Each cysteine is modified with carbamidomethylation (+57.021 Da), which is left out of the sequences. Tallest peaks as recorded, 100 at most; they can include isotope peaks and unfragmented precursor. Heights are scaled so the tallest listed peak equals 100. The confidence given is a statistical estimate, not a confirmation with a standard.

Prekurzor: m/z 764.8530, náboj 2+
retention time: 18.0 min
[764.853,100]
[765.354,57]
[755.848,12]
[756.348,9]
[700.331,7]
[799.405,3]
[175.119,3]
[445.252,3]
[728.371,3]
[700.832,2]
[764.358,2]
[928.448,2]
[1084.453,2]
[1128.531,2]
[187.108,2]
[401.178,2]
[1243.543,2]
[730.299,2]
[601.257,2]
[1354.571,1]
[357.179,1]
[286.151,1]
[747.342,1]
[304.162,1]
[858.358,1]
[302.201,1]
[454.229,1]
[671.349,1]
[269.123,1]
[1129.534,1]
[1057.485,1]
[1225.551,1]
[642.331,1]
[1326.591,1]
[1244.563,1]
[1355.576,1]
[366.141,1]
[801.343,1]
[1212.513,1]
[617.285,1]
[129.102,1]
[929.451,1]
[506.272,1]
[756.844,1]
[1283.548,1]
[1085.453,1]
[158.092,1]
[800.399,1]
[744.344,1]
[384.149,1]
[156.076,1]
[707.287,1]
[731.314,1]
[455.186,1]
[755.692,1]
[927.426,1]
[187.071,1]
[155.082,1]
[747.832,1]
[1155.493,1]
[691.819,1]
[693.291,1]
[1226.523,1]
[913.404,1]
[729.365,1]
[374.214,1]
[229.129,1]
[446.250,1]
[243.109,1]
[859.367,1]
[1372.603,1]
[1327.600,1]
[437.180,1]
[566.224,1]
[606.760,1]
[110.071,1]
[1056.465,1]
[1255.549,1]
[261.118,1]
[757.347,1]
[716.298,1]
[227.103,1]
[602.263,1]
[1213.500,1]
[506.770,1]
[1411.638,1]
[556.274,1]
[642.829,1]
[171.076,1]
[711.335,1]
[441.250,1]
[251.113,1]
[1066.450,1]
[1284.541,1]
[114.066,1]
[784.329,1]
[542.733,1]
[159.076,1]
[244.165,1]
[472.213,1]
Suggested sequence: ERDAEEAGPEAGAAR
Match confidence: high
Other contenders: nothing close
Molecular formula: C60H97N21O26
Calculated mass: 1527.6914 Da
Error: +0.1 ppm
Explained intensity: 88%
Bonds covered: 13 of 14
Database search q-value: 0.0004
Measured neutral mass: 1527.691 Da
Order not fixed by the main ion series: P9-E10
Explained peaks: [(155.082, "internal GP"), (158.092, "y1-NH3+"), (159.076, "internal DA-CO"), (175.119, "y1+"), (187.071, "internal DA"), (227.103, "internal PE"), (229.129, "y2-NH3+"), (269.123, "b2-NH3+"), (286.151, "b2+"), (374.214, "y4+"), (384.149, "b3-NH3+"), (401.178, "b3+"), (445.252, "y5+"), (455.186, "b4-NH3+"), (472.213, "b4+"), (542.733, "b10++"), (601.257, "b5+"), (602.263, "b5+ 13C"), (606.760, "b12++"), (671.349, "y7+"), (691.819, "y14-NH3++"), (700.331, "y14++"), (700.832, "y14++ 13C"), (711.335, "y8-NH3+"), (728.371, "y8+"), (730.299, "b6+"), (755.848, "precursor-H2O++"), (756.348, "precursor-H2O++ 13C"), (756.844, "precursor-H2O++ 13C2"), (757.347, "precursor-H2O++ 13C3"), (764.853, "precursor++"), (765.354, "precursor++ 13C"), (799.405, "y9+"), (801.343, "b7+"), (858.358, "b8+"), (859.367, "b8+ 13C"), (928.448, "y10+"), (929.451, "y10+ 13C"), (1056.465, "a10+"), (1057.485, "y11+"), (1066.450, "b10-H2O+"), (1084.453, "b10+"), (1085.453, "b10+ 13C"), (1128.531, "y12+"), (1129.534, "y12+ 13C"), (1155.493, "b11+"), (1212.513, "b12+"), (1225.551, "y13-H2O+"), (1226.523, "y13-NH3+"), (1243.543, "y13+"), (1255.549, "a13+"), (1283.548, "b13+"), (1284.541, "b13+ 13C")]

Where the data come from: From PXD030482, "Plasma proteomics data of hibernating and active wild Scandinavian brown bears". In terms of species, the sample is from Ursus arctos arctos. EDTA plasma denatured with deoxycholate, reduced, alkylated, 50K MWCO filtration, permeate trypsin digested, StageTip desalted; nanoLC (C18, 60 min gradient) Q Exactive HF, data-dependent top-20 HCD, positive mode. The sample: material: blood plasma (EDTA); extract: 50K MWCO filter permeate. The enzyme used for digestion was trypsin. Precursors were fragmented using HCD; instrument: Q Exactive HF.